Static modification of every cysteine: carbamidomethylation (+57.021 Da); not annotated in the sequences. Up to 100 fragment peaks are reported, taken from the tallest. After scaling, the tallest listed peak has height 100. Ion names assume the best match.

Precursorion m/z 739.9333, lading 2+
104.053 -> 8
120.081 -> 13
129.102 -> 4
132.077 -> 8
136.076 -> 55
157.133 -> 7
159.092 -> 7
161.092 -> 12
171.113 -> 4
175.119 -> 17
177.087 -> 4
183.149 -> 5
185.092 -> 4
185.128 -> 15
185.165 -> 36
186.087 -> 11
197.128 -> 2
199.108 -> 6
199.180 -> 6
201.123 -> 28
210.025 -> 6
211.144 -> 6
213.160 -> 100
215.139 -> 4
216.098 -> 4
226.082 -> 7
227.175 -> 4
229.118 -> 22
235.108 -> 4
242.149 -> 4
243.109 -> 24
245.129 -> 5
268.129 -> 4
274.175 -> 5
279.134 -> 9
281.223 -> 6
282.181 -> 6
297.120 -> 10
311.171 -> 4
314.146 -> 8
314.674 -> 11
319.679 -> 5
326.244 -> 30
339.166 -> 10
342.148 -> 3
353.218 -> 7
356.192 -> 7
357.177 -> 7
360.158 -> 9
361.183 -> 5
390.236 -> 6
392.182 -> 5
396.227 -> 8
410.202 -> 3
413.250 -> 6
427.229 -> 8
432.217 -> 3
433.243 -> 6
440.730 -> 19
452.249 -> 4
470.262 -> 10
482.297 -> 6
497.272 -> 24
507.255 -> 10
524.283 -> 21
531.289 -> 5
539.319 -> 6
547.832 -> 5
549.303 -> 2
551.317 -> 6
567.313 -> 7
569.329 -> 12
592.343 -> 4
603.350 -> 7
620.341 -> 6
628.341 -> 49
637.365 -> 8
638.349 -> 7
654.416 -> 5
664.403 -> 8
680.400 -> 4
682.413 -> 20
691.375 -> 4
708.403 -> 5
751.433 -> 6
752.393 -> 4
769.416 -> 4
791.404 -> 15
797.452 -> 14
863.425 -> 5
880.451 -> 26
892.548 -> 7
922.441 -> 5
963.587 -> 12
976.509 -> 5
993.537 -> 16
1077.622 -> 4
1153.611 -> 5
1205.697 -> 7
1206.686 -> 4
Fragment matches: [(161.092, "y2"), (185.165, "a2"), (213.160, "b2"), (274.175, "y3"), (282.181, "internal APL"), (314.146, "internal ANQ"), (326.244, "b3"), (353.218, "internal APLA"), (356.192, "internal NQL"), (357.177, "internal PTSA"), (396.227, "internal PLAN"), (427.229, "internal LANQ"), (524.283, "internal PLANQ"), (567.313, "internal PTSAPL"), (637.365, "internal PLANQL"), (654.416, "a7"), (664.403, "b7-H2O"), (682.413, "b7"), (797.452, "y8"), (892.548, "b9"), (963.587, "b10"), (1077.622, "b11"), (1153.611, "y12"), (1205.697, "b12")]
Top hit: IVLPTSAPLANQLAA
Match confidence: firm
Mods: none
Monoisotopic mass: 1477.8504 Da
Mass error: +1.1 ppm
Bond coverage: 8 of 14
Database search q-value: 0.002
Protein: CN hydrolase domain-containing protein (PLOB_00011293, A0ABN8NFF3)
Location: 80-94

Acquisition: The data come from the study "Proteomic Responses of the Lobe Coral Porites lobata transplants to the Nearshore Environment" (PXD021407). Taxonomy: Porites lobata. The peptides come from proteins digested with trypsin. Measured on Q Exactive (HCD).